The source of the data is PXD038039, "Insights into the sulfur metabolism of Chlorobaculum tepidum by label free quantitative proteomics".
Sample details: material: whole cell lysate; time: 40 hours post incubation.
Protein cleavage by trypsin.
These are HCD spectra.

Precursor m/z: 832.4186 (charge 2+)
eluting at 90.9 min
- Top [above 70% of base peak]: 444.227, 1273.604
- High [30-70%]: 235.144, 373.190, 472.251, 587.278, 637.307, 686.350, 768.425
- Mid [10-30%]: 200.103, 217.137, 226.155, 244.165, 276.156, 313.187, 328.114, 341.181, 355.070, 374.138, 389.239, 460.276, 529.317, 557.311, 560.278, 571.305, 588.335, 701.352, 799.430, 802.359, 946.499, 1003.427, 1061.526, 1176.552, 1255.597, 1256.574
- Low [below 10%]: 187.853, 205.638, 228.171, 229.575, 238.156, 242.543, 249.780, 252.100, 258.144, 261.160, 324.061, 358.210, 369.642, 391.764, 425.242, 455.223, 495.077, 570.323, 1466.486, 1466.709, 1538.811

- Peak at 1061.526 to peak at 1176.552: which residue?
  gap=115.026; residue=asparagine (N) with deamidation; residue mass=115.027

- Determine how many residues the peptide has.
  Peptide length = 15 residues.

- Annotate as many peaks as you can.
  226.155: y(2)-H2O
228.171: internal VK
235.144: a(2)
244.165: y(2)
261.160: internal FL
328.114: internal PN[Deamidated]D
341.181: y(4)-NH3
358.210: y(4)
455.223: y(5)-NH3
472.251: y(5)
587.278: y(6)
637.307: y(12) 2+
686.350: y(7)
701.352: y(13) 2+
799.430: y(8)
946.499: y(9)
1061.526: y(10)
1176.552: y(11)
1255.597: y(12)-H2O
1256.574: y(12)-NH3
1273.604: y(12)

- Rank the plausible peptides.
  YVKPN[Deamidated]DFLVDNGGPK
How sure: 99%

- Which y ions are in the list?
  y2, y4, y5, y6, y7, y8, y9, y10, y11, y12 and y13.